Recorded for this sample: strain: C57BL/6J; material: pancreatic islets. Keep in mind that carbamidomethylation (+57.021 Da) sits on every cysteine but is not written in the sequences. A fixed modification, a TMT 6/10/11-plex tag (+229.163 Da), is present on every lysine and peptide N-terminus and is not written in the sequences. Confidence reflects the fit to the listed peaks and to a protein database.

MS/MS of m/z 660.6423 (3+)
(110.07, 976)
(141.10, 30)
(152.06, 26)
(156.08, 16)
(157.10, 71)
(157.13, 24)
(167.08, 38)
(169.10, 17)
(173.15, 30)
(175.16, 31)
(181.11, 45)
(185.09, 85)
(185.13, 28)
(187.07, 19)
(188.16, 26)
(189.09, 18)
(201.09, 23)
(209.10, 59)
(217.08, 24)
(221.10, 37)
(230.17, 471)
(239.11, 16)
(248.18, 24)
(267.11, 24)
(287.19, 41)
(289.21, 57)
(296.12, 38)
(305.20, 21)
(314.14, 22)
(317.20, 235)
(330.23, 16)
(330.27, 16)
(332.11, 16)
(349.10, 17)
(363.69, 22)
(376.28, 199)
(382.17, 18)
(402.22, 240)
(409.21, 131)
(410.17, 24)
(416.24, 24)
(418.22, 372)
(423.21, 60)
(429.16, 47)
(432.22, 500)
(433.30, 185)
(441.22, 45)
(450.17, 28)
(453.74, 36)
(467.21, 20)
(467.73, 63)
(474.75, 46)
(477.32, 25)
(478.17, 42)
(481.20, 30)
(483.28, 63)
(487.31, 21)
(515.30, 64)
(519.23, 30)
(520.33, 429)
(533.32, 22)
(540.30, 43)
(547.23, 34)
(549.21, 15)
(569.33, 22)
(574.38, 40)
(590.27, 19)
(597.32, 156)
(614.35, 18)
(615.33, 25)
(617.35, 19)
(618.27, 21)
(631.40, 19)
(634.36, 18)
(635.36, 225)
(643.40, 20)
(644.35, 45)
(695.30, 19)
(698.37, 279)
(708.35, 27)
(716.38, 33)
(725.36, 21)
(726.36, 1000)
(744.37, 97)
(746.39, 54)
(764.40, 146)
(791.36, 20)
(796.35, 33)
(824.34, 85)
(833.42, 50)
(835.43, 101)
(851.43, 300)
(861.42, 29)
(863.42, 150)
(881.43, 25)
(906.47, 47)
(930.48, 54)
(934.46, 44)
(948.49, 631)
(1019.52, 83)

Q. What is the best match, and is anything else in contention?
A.
1) SPS[+79.9663]GGEHAPSEDSGK, 0.90
2) S[+79.9663]PSGGEHAPSEDSGK, 0.10
These differ only in where the modification sits.

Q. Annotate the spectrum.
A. 110.07 = immonium H | 141.10 = internal-AP-CO | 157.10 = internal-PS-CO | 167.08 = internal-PS-H2O | 169.10 = internal-AP | 181.11 = internal-HA-CO | 185.09 = internal-PS | 187.07 = internal-GE | 189.09 = internal-SE-CO | 209.10 = internal-HA | 217.08 = internal-SE | 230.17 = cleaved tag | 239.11 = internal-EH-CO | 267.11 = internal-EH | 289.21 = a1 | 296.12 = internal-PSE-H2O | 314.14 = internal-PSE | 317.20 = b1 | 332.11 = internal-SED | 376.28 = y1 | 429.16 = internal-PSED | 432.22 = b7-H3PO4(2+) | 433.30 = y2 | 467.73 = b8-H3PO4(2+) | 474.75 = y7(2+) | 481.20 = b7(2+) | 483.28 = b3-H3PO4 | 520.33 = y3 | 540.30 = b4-H3PO4 | 597.32 = b5-H3PO4 | 617.35 = y4-H2O | 635.36 = y4 | 695.30 = b5 | 726.36 = b6-H3PO4 | 746.39 = y5-H2O | 764.40 = y5 | 796.35 = a6 | 824.34 = b6 | 833.42 = y6-H2O | 851.43 = y6 | 863.42 = b7-H3PO4 | 930.48 = y7-H2O | 934.46 = b8-H3PO4 | 948.49 = y7 | 1019.52 = y8

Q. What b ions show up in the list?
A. b1, b5, b6 and b7.